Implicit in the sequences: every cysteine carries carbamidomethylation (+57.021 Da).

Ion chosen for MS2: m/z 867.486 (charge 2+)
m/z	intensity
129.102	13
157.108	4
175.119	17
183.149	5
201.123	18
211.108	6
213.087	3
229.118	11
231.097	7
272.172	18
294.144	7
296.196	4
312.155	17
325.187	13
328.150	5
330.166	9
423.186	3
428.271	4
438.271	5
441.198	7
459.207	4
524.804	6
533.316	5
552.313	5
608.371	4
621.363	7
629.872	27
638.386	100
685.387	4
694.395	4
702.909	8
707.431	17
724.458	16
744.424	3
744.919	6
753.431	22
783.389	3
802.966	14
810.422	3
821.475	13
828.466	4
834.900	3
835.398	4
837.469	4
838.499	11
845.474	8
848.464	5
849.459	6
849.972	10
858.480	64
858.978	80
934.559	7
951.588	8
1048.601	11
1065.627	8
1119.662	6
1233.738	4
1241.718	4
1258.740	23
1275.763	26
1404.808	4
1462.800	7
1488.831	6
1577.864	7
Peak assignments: y1 +R = 175.12; y2 +P = 272.17; y3 +R = 428.27; y6 +PAK = 724.46; y7 +N = 838.50; y8 +L = 951.59; y9 +N = 1065.63; y9^2 = 533.32; y11 +PL = 1275.76; y11^2 = 638.39; y12 +E = 1404.81; y12^2 = 702.91; y13^2 +T = 753.43; y14^2 +V = 802.97; b2 +EV = 229.12; b3 +T = 330.17; b4 +E = 459.21; b7 +PLN = 783.39; b13 = 1462.80; y1-H2O = 157.11; y6-NH3 = 707.43; y7-NH3 = 821.48; y8-NH3 = 934.56; y9-NH3 = 1048.60; y9-NH3^2 = 524.80; y11-NH3 = 1258.74; y11-NH3^2 = 629.87; y12-NH3^2 = 694.40; y13-NH3 = 1488.83; y13-H2O^2 = 744.42; y13-NH3^2 = 744.92; b2-H2O = 211.11; b3-H2O = 312.16; b4-H2O = 441.20; a2 = 201.12; prec-H2O^2 = 858.48; prec-NH3^2 = 858.98; int TE-H2O = 213.09; int TE = 231.10; int PLN = 325.19; int TEP = 328.15; int PLNL = 438.27; int PLNLN = 552.31
Best match: EVTEPLNLNPAKRPR (confident)
PTMs: none; Elemental formula: C75H128N24O23; Backbone bonds with an ion: 11 of 14; Species: Homo sapiens; Observed mass: 1732.957 Da

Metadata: The sample is from Homo sapiens. Sample details: clinical group: histologically normal; time: adult; material: natural killer cells; extract: basic reversed-phase peptide fractionation; method: basic reversed-phase fractionation, LTQ Orbitrap Elite; fraction: 14. Cleaved with trypsin. Fragmented by HCD.